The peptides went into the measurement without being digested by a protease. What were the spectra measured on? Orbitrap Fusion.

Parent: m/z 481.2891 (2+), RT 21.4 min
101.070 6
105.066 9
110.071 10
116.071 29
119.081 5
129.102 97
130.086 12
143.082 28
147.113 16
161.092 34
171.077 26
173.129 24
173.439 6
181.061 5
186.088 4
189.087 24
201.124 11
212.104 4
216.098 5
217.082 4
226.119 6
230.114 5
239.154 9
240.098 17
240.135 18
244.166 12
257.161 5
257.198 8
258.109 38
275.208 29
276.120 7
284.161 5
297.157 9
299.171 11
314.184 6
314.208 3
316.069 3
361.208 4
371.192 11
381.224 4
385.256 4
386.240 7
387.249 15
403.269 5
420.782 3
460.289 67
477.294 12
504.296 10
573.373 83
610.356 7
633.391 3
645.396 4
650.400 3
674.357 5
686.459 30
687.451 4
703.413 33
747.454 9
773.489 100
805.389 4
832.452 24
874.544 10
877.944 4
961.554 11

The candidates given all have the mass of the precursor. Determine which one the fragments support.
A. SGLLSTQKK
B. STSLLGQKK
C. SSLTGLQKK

Pick B, STSLLGQKK. b and y ions matched in the spectrum: 4 for A, 11 for B and 5 for C.

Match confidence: very high
Fragment matches: imm Q 101.070, y1-H2O 129.102, y1-NH3 130.086, y1 147.113, a2 161.092, b2-H2O 171.077, internal SL-CO 173.129, internal GQ 186.088, b2 189.087, internal SL 201.124, internal QK 257.161, y2-H2O 257.198, b3-H2O 258.109, y2 275.208, b3 276.120, internal LGQ 299.171, internal GQK 314.184, internal SLL 314.208, b4-H2O 371.192, y3-H2O 385.256, y3-NH3 386.240, y7++ 387.249, y3 403.269, y4 460.289, y5 573.373, y6 686.459, y7 773.489, y8 874.544